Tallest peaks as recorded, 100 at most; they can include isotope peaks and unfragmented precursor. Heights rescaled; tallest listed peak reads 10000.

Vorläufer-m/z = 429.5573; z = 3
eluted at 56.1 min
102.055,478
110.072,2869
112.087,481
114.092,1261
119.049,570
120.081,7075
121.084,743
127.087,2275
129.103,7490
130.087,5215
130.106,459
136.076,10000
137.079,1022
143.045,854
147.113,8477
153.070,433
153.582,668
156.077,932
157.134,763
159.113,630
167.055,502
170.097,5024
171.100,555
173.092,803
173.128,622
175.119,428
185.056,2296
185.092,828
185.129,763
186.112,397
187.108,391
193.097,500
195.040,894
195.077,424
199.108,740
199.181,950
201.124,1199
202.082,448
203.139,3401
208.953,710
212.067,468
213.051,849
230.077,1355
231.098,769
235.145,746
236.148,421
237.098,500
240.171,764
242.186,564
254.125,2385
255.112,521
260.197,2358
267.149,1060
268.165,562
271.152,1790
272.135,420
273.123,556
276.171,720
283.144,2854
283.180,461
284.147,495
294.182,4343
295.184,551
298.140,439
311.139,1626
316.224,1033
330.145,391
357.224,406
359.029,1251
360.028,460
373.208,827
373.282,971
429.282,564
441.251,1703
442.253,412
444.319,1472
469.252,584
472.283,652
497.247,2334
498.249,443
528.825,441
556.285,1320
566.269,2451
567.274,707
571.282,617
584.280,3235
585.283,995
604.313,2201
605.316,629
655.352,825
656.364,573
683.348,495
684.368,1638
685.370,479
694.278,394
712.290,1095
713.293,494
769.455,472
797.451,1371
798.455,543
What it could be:
1. NRPESVYFFK (0.99)
Modified residues: none
Calculated monoisotopic mass: 1285.6455 Da
From protein: SMB domain-containing protein (F6VTD3)
Matched peaks:
136.076	immonium Y
147.113	y1
129.103	y1-H2O
120.081	immonium F
130.087	y1-NH3
294.182	y2
584.280	b5
566.269	b5-H2O
254.125	b2-NH3
497.247	b4
604.313	y4
271.152	b2
441.251	y3
556.285	a5
137.079	immonium Y 13C
585.283	b5 13C
655.352	a6
121.084	immonium F 13C
276.171	y2-H2O
567.274	b5-H2O 13C
605.316	y4 13C
469.252	a4
295.184	y2 13C
683.348	b6
112.087	immonium R-NH3
102.055	immonium E
130.106	y1-H2O 13C
498.249	b4 13C
442.253	y3 13C

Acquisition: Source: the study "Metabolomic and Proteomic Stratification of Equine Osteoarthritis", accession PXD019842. Organism: Equus caballus. The sample: material: synovial fluid; extract: ProteoMiner depleted. Digested with trypsin. Mass spectrometer used: Q Exactive.